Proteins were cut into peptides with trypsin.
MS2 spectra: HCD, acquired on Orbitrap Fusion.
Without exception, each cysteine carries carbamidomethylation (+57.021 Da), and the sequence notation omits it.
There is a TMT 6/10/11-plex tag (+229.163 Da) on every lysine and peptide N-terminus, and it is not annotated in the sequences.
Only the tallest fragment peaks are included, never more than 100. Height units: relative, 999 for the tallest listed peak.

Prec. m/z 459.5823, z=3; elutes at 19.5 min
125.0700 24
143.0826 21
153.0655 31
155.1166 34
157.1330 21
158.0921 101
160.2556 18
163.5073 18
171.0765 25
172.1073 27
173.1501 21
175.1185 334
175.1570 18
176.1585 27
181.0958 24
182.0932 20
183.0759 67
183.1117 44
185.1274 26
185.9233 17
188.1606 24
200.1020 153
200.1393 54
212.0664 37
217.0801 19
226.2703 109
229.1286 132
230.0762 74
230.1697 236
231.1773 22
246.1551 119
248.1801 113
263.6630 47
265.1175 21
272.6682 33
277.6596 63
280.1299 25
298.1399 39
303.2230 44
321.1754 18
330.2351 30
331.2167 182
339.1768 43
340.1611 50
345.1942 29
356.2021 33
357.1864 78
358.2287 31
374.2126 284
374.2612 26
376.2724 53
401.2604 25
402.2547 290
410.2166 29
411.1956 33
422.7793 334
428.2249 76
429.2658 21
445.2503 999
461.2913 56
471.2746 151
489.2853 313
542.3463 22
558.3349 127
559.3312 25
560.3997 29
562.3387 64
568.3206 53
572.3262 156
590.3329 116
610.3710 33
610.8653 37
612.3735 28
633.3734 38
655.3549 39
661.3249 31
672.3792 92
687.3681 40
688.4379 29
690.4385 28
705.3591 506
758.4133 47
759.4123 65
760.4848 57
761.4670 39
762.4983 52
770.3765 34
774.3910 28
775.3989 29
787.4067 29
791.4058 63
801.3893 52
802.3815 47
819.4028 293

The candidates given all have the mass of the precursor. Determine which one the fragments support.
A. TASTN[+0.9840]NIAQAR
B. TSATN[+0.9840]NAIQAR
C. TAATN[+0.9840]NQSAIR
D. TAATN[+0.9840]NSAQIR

Choice A, TASTN[+0.9840]NIAQAR.

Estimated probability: 0.99
Marked peaks: 157.1330 is internal IA-CO | 158.0921 is y1-NH3 | 172.1073 is internal AQ-CO | 175.1185 is y1 | 185.1274 is internal IA | 200.1020 is internal AQ | 217.0801 is internal TN[+0.9840] | 229.1286 is y2-NH3 | 230.0762 is internal N[+0.9840]N | 230.1697 is tag ion | 246.1551 is y2 | 303.2230 is a1 | 331.2167 is b1 | 356.2021 is y3-H2O | 357.1864 is y3-NH3 | 374.2126 is y3 | 374.2612 is a2 | 402.2547 is b2 | 428.2249 is y4-NH3 | 445.2503 is y4 | 461.2913 is a3 | 471.2746 is b3-H2O | 489.2853 is b3 | 558.3349 is y5 | 562.3387 is a4 | 572.3262 is b4-H2O | 590.3329 is b4 | 655.3549 is y6-NH3 | 672.3792 is y6 | 705.3591 is b5 | 770.3765 is y7-NH3 | 787.4067 is y7 | 791.4058 is a6 | 801.3893 is b6-H2O | 802.3815 is b6-NH3 | 819.4028 is b6